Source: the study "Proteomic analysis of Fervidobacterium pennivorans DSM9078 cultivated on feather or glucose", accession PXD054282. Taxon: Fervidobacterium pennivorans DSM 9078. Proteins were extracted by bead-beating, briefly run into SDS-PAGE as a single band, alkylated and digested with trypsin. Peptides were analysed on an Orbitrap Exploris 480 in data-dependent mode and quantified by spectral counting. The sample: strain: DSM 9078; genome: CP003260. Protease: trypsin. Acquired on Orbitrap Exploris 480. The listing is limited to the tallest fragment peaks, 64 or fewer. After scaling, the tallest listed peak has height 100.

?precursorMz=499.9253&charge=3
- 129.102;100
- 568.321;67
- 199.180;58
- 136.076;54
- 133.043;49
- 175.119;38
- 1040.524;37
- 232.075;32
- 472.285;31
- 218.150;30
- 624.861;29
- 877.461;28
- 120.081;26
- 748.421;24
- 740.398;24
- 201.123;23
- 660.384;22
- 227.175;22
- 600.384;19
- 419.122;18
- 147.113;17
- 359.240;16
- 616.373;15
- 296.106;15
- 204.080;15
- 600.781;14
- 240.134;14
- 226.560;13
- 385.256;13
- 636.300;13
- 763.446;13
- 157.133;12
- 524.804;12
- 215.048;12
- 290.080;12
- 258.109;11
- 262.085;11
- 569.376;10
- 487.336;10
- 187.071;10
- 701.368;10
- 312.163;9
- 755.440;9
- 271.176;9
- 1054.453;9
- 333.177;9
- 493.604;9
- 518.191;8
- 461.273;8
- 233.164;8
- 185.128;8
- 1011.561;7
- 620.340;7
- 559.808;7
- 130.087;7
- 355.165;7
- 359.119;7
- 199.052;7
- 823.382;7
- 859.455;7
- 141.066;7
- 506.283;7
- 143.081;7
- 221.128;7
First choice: ILAC(cam)YESSLKDAK - high, 99%
Theoretical neutral mass: 1496.7545 Da | Error: -0.3 ppm | Bonds covered: 9 of 12 | From protein: Glycosyl hydrolase-like 10 domain-containing protein (Ferpe_1019, H9UC85) | Position in protein: 105-117 | Protein's organism: Fervidobacterium pennivorans | Order not fixed by the main ion series: S7-L9
Labelled peaks: 147.11 y_1, 218.15 y_2, 333.18 y_3, 461.27 y_4, 748.42 y_7, 877.46 y_8, 1040.52 y_9, 600.78 y_10(2+), 636.30 y_11(2+), 227.18 b_2, 129.10 y_1-H2O, 130.09 y_1-NH3, 201.12 y_2-NH3, 859.46 y_8-H2O, 199.18 a_2, 133.04 immonium C(cam), 136.08 immonium Y
Another precursor seems to contribute: EKDITFYKSPIR, charge 3, m/z 499.61; its peaks: 175.12 y_1, 385.26 y_3, 472.29 y_4, 600.38 y_5, 763.45 y_6, 1011.56 y_8